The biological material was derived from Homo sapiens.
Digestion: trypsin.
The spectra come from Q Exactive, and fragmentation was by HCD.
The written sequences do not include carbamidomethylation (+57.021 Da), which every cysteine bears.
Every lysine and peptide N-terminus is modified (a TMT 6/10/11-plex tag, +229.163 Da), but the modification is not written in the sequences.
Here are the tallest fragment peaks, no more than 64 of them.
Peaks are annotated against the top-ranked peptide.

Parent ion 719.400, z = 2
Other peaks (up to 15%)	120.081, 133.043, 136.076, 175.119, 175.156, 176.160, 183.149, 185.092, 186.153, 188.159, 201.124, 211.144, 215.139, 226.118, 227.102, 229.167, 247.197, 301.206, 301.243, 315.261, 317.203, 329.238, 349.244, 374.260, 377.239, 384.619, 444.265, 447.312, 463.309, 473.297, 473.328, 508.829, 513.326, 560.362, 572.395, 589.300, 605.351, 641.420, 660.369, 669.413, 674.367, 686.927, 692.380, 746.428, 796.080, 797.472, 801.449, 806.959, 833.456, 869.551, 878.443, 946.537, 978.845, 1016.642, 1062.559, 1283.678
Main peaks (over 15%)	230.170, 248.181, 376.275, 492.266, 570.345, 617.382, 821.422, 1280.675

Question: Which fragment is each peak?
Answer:
120.081  immonium F
230.170  whole tag
349.244  a1
376.275  y1
377.239  b1
463.309  y2
492.266  b2
560.362  y3
605.351  b3
617.382  y4
674.367  b4-H2O
692.380  b4
746.428  y5
821.422  b5
833.456  y6
878.443  b6
946.537  y7

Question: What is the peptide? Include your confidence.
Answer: FDLSEGPSK
Probability correct: 99%